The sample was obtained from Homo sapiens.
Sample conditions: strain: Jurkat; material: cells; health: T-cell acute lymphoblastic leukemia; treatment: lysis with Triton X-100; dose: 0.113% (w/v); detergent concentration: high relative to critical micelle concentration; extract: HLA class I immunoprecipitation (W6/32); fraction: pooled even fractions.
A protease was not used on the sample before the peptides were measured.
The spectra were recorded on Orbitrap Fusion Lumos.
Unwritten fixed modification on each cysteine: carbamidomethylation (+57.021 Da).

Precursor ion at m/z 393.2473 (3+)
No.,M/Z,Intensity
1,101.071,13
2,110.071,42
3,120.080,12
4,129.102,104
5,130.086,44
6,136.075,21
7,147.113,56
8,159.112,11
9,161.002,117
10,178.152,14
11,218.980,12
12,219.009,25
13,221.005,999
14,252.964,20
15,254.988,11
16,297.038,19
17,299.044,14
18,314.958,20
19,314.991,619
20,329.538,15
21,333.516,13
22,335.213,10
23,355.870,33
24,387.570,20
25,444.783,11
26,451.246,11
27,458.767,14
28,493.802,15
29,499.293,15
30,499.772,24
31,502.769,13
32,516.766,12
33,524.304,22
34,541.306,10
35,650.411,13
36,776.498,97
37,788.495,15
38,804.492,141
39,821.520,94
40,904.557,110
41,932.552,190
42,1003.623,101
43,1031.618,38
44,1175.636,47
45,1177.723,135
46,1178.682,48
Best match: RIRLQHQVK
Match confidence: 0.90
Runners-up: nothing close
Formula: C51H92N20O12 | Precursor error: -0.2 ppm | Explained intensity: 32% | Bond coverage: 3 of 8 | Observed mass: 1176.720 Da | Residues the ladder does not order: R1-H6
Marked peaks:
y1	147.113
b6	804.492
b7	932.552
b8	1031.618
y1-H2O	129.102
y1-NH3	130.086
b5-NH3	650.411
a6	776.498
a7	904.557
a8	1003.623
p-NH3^3	387.570
p	1177.723
imm(Q)	101.071
imm(H)	110.071